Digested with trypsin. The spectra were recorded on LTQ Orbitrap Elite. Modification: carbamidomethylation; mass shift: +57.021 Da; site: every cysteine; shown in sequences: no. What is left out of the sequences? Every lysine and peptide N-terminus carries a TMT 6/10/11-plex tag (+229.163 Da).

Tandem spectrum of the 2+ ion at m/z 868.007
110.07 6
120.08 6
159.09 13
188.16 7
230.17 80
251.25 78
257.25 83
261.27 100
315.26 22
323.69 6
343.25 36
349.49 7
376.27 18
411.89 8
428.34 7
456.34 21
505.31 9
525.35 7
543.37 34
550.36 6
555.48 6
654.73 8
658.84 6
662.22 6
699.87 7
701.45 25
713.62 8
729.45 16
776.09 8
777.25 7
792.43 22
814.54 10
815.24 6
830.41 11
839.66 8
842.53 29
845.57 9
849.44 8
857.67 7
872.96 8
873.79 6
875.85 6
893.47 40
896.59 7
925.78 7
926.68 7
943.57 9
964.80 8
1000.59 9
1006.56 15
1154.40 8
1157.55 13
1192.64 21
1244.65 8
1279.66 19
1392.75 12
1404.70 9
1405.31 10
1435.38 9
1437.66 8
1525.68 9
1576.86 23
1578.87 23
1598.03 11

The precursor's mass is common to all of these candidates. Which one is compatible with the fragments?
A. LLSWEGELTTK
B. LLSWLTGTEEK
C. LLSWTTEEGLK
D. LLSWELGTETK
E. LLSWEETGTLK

B = LLSWLTGTEEK.

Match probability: 0.99
Fragment assignments: 230.17 [cleaved tag], 893.47 [y6], 343.25 [b1], 543.37 [b3], 842.53 [b5], 701.45 [a4], 792.43 [y5], 315.26 [a1], 456.34 [b2], 1192.64 [y8], 1279.66 [y9], 376.27 [y1], 729.45 [b4], 1006.56 [y7], 159.09 [imm W], 1392.75 [y10], 814.54 [a5], 505.31 [y2], 943.57 [b6], 428.34 [a2], 525.35 [b3-H2O]